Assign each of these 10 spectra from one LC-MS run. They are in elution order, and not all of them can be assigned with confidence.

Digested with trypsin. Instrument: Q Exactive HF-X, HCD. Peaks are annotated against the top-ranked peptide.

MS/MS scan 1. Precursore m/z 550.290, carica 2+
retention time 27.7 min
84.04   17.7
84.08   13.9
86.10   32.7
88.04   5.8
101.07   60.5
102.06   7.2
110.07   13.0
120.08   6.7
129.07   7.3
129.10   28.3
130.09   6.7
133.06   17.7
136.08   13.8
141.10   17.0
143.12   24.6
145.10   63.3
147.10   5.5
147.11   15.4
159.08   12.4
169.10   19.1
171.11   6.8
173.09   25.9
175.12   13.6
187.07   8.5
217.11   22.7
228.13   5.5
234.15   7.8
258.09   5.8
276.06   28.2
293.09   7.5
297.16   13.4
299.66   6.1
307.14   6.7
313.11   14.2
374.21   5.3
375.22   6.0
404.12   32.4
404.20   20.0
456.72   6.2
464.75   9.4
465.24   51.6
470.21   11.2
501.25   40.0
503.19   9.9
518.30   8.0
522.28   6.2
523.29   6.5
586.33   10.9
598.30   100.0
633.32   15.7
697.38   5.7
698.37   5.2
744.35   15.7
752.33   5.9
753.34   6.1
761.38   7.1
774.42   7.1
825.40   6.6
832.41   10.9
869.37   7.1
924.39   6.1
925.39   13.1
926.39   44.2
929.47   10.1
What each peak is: Q-NH3 immonium 84.04; K-NH3 immonium 84.08; L/I immonium 86.10; Q immonium 101.07; y1-H2O 129.10; y1-NH3 130.09; a2 143.12; y1 147.11; b2 171.11; y2 234.15; int PAQ 297.16; y9-NH3 2+ 456.72; y9 2+ 465.24; y5 518.30; y6 633.32; y7-NH3 744.35; y7 761.38; y8 832.41; y9 929.47
Top candidate: GIPAQN[+0.9840]GVQSK (0.98)

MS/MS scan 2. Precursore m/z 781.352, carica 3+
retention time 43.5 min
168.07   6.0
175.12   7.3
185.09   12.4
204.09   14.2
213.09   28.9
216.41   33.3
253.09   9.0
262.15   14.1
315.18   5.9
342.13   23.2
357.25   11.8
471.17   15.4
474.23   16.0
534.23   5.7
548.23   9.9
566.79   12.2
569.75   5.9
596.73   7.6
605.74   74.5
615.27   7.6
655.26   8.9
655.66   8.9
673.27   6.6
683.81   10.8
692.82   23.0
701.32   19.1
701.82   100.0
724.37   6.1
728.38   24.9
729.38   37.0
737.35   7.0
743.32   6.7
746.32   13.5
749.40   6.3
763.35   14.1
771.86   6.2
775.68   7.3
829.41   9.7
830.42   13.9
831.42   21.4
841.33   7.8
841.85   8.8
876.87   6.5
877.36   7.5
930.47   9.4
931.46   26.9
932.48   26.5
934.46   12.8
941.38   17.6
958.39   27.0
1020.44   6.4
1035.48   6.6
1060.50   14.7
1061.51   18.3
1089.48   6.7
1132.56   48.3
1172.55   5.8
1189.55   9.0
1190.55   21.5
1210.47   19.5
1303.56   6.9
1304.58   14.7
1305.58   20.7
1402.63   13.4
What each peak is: nothing assigned
Top candidate: no confident match

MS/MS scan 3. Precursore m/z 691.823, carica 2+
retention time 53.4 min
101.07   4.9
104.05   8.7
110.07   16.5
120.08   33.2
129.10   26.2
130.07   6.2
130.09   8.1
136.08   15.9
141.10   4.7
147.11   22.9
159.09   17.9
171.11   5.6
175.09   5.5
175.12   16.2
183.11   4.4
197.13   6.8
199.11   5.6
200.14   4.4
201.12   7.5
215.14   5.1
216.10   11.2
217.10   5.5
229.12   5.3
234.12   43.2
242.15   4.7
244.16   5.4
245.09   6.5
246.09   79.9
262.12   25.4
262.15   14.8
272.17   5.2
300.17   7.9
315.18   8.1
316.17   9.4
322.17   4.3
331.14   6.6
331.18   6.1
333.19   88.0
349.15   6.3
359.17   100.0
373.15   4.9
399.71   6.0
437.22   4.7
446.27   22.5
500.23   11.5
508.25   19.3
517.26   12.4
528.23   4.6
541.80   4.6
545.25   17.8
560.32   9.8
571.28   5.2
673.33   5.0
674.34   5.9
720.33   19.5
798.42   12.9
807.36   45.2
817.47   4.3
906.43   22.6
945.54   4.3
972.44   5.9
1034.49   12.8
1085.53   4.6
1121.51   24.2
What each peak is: Q immonium 101.07; F immonium 120.08; y1 175.12; a2 234.12; b2-NH3 245.09; b2 262.12; b3-H2O 331.14; b3 349.15; y4 508.25; y6 720.33; y7 807.36; y8 906.43; y9 1034.49; y10 1121.51
Top candidate: NFSQVSPDFGER (0.99)

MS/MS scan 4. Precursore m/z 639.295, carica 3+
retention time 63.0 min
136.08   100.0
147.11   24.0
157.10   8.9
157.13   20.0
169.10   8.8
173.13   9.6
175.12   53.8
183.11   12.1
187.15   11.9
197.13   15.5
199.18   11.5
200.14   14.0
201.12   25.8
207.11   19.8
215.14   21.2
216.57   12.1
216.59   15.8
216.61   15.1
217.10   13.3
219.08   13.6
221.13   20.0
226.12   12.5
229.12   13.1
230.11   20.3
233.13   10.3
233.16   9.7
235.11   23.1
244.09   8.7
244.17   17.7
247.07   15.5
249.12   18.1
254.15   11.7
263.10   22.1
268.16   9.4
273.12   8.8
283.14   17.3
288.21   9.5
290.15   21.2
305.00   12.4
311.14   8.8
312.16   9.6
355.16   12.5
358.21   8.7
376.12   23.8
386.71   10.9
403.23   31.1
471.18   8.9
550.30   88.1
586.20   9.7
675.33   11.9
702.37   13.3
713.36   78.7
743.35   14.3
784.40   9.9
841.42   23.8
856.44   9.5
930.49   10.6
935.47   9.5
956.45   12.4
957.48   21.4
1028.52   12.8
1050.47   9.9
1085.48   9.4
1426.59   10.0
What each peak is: nothing assigned
Top candidate: unidentified

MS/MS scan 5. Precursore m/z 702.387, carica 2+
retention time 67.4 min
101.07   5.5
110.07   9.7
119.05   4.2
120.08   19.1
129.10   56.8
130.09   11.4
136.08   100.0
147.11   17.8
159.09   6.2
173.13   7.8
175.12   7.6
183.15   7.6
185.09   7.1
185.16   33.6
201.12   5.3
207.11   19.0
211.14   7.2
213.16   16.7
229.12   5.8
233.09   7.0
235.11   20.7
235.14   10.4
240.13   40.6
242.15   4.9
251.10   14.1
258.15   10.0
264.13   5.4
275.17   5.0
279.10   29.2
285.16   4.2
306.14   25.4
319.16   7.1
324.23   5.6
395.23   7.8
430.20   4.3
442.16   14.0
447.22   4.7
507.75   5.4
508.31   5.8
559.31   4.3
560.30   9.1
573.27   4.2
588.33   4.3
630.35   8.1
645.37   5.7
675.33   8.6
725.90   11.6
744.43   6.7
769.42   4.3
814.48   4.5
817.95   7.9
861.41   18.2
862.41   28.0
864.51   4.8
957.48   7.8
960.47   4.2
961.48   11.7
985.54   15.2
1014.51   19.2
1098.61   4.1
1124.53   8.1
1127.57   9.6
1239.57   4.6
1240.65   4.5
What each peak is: Q immonium 101.07; F immonium 120.08; y1-H2O 129.10; y1-NH3 130.09; y1 147.11; a2 207.11; b2 235.11; int ALG 242.15; y2-NH3 258.15; y2 275.17; int LGN 285.16; b3 306.14; y5 559.31; b6-NH3 573.27; y6 630.35; y8 814.48; y10 985.54; y11 1098.61; b13-NH3 1240.65
Top candidate: SFALGNIAAGNLQK (0.99)

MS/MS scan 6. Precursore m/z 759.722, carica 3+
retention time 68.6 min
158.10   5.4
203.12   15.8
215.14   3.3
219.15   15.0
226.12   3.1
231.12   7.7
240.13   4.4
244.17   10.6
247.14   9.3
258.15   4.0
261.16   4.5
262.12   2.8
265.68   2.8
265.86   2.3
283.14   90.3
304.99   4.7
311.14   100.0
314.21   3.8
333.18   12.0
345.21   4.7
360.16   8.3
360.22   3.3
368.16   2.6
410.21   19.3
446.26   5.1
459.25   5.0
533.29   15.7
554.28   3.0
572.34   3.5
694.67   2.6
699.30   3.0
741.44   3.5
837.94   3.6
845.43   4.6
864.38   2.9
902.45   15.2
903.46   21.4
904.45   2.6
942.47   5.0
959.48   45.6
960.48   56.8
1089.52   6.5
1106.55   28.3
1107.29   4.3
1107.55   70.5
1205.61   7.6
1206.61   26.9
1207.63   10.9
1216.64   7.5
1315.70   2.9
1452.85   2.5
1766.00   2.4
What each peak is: a2 203.12; b2 231.12; y2 261.16; y3 360.22; y15 2+ 837.94; b15 2+ 845.43; y16 2+ 903.46; b17 2+ 959.48; y11 1216.64; y12 1315.70
Top candidate: MVQIMTQ[+0.9840]EVGTNDLKEVVNK (0.60) or MVQIMTQEVGTN[+0.9840]DLKEVVNK (0.10) or MVQ[+0.9840]IMTQEVGTNDLKEVVNK (0.05) or other (0.25)

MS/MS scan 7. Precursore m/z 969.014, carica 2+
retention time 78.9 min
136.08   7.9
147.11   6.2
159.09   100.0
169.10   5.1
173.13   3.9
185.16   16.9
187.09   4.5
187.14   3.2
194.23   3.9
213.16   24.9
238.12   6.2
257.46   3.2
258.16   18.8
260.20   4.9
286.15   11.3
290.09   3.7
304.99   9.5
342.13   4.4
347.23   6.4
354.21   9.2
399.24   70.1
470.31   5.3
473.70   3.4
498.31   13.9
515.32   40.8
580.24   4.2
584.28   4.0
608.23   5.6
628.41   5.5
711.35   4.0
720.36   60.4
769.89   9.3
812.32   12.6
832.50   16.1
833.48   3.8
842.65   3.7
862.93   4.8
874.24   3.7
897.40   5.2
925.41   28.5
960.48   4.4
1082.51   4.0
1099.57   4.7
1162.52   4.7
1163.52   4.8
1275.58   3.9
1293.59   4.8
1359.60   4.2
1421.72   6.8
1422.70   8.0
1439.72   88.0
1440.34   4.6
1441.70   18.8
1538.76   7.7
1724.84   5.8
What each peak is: nothing assigned
Top candidate: unidentified

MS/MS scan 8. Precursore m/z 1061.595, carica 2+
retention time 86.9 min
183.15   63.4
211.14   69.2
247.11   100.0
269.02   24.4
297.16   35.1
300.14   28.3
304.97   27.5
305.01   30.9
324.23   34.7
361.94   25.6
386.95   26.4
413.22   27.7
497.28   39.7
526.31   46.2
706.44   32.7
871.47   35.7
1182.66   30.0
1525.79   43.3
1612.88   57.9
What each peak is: y2 247.11; int PAQ 297.16; b3 300.14; int PLL 324.23; b4 413.22; int PAQVT 497.28; b5 526.31; y8 871.47
Top candidate: MAPLLAAGNTVVLKPAQVTPM (0.90)

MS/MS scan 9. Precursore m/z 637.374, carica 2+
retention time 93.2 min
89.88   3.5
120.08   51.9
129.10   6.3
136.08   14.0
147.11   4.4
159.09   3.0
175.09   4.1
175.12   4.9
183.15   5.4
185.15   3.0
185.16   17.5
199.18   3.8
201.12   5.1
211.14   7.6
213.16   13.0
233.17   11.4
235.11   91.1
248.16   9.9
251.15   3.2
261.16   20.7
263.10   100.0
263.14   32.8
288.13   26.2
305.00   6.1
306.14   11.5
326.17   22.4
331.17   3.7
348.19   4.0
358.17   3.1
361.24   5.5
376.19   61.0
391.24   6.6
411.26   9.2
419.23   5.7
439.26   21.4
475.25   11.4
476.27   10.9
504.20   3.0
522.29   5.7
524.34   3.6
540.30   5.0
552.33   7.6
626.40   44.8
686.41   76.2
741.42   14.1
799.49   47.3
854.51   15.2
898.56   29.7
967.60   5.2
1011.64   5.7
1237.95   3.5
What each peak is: nothing assigned
Top candidate: unknown

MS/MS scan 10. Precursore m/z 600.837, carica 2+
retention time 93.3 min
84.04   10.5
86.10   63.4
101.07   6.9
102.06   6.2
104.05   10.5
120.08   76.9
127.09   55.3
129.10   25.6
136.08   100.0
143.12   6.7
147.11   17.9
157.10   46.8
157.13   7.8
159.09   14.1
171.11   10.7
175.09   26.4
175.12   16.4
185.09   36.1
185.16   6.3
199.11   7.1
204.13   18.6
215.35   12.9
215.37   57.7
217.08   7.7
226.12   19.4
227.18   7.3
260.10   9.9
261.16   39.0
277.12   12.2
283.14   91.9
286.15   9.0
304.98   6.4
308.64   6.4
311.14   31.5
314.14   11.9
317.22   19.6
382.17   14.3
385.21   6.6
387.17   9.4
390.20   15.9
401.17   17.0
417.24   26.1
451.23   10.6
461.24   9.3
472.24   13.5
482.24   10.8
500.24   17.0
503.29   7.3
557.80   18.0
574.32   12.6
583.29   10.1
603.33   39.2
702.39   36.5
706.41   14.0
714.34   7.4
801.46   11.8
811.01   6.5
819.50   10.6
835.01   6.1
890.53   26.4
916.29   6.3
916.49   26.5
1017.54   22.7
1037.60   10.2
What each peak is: L/I immonium 86.10; F immonium 120.08; y1-H2O 129.10; Y immonium 136.08; y1 147.11; y2 204.13; a2 283.14; b2 311.14; b3 382.17; int FE[+14.0157]IV 503.29; y6 706.41; y7 819.50; y8 890.53; y9 1037.60
Top candidate: YFALFE[+14.0157]IVGK (0.40) or other (0.60)